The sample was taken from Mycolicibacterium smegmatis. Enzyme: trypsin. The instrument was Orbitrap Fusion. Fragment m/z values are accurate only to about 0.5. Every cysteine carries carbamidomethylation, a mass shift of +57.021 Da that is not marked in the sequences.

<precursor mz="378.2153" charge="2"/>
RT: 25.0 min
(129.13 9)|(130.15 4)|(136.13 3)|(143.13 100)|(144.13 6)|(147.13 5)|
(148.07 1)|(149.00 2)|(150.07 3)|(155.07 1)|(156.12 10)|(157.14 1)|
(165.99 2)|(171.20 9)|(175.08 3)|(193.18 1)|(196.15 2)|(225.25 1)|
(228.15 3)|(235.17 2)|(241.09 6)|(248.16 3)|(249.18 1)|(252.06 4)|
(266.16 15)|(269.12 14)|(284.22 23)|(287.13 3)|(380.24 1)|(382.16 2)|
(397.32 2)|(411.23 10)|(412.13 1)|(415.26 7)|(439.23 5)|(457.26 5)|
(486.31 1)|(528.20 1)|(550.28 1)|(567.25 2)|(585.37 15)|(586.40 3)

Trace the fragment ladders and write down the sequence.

The 2+ precursor at m/z 378.2153 corresponds to a neutral mass of 754.416 Da.

y series read C-terminus first; origin at water plus a proton (19.018):
y1 147.13: +128.11 = K/Q
y2 284.22: +137.09 = H
y3 415.26: +131.04 = M
y5 585.37: +170.11 = perhaps A + V, or G + L/I (order unknown)
Beyond the last y ion, up to the whole peptide (MH+): 170.05 = perhaps A + V, or G + L/I (order unknown)

The b series is read from the N-terminus and starts from a proton (1.007):
b2 171.20: +170.19 = perhaps A + V, or G + L/I (order unknown)
b3 228.15: +56.95 = G

From b 228.15, y 415.26 and the neutral mass: 113.02 = L/I

Result: <170.19>GLMH(K/Q), incomplete where a mass is shown. Each L may be isoleucine.

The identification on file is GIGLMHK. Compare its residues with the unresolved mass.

GI weighs 170.106, for the gap of 170.19.
Peptide mass: 754.416 Da (calculated).

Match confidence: very strong
Interpreted peaks:
y1-18 129.13
a2 143.13
y1 147.13
b2 171.20
b3 228.15
y2-18 266.16
y2 284.22
y3 415.26
y5 585.37
y5 M+1 586.40